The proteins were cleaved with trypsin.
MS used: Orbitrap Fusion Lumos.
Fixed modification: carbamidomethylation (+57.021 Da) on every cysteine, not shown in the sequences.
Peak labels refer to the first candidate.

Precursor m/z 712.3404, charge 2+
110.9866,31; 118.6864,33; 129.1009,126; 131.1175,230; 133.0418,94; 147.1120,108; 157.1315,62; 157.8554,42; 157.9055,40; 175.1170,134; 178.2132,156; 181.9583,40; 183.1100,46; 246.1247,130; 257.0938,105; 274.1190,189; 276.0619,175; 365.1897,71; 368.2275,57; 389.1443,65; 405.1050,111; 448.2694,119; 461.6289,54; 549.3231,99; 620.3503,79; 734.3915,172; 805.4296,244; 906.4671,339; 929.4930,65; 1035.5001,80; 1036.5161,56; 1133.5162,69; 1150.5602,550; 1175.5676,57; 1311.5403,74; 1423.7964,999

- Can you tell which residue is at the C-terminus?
  Residue: lysine (K).

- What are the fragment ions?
  - 147.1120: y1
- 448.2694: y4
- 549.3231: y5
- 620.3503: y6
- 734.3915: y7
- 805.4296: y8
- 906.4671: y9
- 1035.5001: y10
- 1150.5602: y11
- 274.1190: b2
- 389.1443: b3
- 129.1009: y1-18
- 1133.5162: y11-17
- 246.1247: a2
- 405.1050: internal CDE
- 133.0418: imm(C(cam))

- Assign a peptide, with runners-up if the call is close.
  ICDETANATSTLK
Confidence: confident, 99%
Lower-ranked matches: none

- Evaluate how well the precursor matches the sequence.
  The calculated value is m/z 712.3403, and the resulting error is +0.1 ppm.

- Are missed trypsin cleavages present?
  None.